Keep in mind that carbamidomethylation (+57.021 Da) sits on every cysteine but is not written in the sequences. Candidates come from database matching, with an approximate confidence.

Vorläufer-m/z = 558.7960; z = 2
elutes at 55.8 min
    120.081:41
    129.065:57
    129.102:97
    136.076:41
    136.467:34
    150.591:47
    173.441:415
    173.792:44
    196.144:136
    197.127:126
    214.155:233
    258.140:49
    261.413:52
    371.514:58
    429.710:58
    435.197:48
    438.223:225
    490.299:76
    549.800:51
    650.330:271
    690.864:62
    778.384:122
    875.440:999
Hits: {"QLPQCTTLR": "99%"}
PTMs: only the fixed ones | Formula: C46H81N15O15S | Monoisotopic mass: 1115.5757 Da | Precursor mass error: +1.5 ppm | Bond coverage: 4 of 8 | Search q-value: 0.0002 | Protein match: GRB10-interacting GYF protein 1 (Gigyf1, Q99MR1) | Organism: Mus musculus | Neutral mass: 1115.577 Da
Fragment assignments: 214.155 [a2], 429.710 [y7-NH3++], 438.223 [y7++], 490.299 [y4], 650.330 [y5], 778.384 [y6], 875.440 [y7]

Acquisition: The sample was sourced from Mus musculus. Experimental condition: material: testis lysate; treatment: SLX/SLXL1 antibody immunoprecipitation. Digestion protease: trypsin. Fragmentation method: HCD.